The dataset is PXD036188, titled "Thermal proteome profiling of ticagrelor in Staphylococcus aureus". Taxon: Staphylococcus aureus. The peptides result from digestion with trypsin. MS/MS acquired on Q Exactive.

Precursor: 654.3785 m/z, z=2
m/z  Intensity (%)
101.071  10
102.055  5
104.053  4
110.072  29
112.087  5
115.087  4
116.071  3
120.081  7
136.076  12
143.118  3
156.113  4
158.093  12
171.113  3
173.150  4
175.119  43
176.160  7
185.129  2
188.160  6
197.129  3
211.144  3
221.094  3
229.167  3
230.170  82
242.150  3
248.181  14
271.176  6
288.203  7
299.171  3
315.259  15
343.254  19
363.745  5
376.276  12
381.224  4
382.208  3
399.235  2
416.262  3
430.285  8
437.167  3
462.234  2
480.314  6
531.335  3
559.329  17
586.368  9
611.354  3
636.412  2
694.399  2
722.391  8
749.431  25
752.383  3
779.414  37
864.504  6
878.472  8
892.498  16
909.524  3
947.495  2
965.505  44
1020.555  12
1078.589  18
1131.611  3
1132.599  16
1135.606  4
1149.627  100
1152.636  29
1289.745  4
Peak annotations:
175.119	y1
288.203	y2
416.262	y3
586.368	y5
749.431	y6
878.472	y7
965.505	y8
343.254	b1
430.285	b2
559.329	b3
722.391	b4
779.414	b5
892.498	b6
1020.555	b7
158.093	y1-NH3
271.176	y2-NH3
399.235	y3-NH3
947.495	y8-H2O
315.259	a1
531.335	a3
694.399	a4
864.504	a6
143.118	GL-CO internal
171.113	GL internal
221.094	YG internal
242.150	LQ internal
299.171	GLQ internal
437.167	SEYG internal
462.234	YGLQ internal
101.071	imm. Q
102.055	imm. E
112.087	imm. R-NH3
136.076	imm. Y
230.170	intact tag
Top hit: (tmt)-LSEYGLQLR
Confidence: high
Calculated mass: 1306.7448 Da
Mass error: -1.8 ppm
Explained intensity: 59%
Cleavages seen: 8 of 8
Species: Staphylococcus aureus
Residues the ladder does not order: none